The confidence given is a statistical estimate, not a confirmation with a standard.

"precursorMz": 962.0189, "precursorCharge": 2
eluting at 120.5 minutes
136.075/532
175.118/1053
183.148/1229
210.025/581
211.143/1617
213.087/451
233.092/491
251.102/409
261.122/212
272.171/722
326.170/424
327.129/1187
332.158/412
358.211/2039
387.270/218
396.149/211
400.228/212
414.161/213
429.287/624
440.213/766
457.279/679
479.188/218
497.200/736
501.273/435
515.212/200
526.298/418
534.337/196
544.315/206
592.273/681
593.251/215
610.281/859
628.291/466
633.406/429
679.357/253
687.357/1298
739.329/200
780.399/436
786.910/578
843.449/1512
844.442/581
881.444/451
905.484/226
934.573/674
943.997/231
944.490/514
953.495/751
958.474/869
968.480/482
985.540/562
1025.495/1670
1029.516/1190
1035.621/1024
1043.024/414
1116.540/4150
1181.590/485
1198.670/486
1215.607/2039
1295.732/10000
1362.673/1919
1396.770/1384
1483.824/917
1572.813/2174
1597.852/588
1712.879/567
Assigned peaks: 175.118 -> y1 +R; 387.270 -> y3 +LV; 534.337 -> y4 +F; 633.406 -> y5 +V; 934.573 -> y8 +STI; 1035.621 -> y9 +T; 1198.670 -> y10 +Y; 1295.732 -> y11 +P; 1396.770 -> y12 +T; 1483.824 -> y13 +S; 1597.852 -> y14 +N; 1712.879 -> y15 +D; 211.143 -> b2 +LP; 326.170 -> b3 +D; 440.213 -> b4 +N; 628.291 -> b6 +ST; 610.281 -> b6-H2O; 183.148 -> a2; 953.495 -> parent-NH3++; 213.087 -> internal PD; 261.122 -> internal PY; 327.129 -> internal PDN; 414.161 -> internal PDNS; 515.212 -> internal PDNST; 136.075 -> imm Y
Best candidate: LPDNSTPYTSTIVFLVR
Estimated confidence: 99%
Close rivals: none
PTMs: none
Chemical formula: C88H139N21O27
Mass error: +4.3 ppm
From protein: Sulfate-binding protein (sbp, Q9I6K7)
Location: 108-124

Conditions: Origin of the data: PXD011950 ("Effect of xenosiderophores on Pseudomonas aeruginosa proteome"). Material from Pseudomonas aeruginosa PAO1 was analysed. The study asks how Pseudomonas aeruginosa changes its proteome when it senses siderophores made by other microbes (xenosiderophores). PAO1 was grown under iron starvation with or without different xenosiderophores, and cell lysates were analysed by shotgun proteomics in biological triplicates. Recorded for this sample: strain: PAO1; material: cell lysate; medium: iron-starvation medium. Peptides were produced with trypsin as the protease. Spectra were acquired on Q Exactive.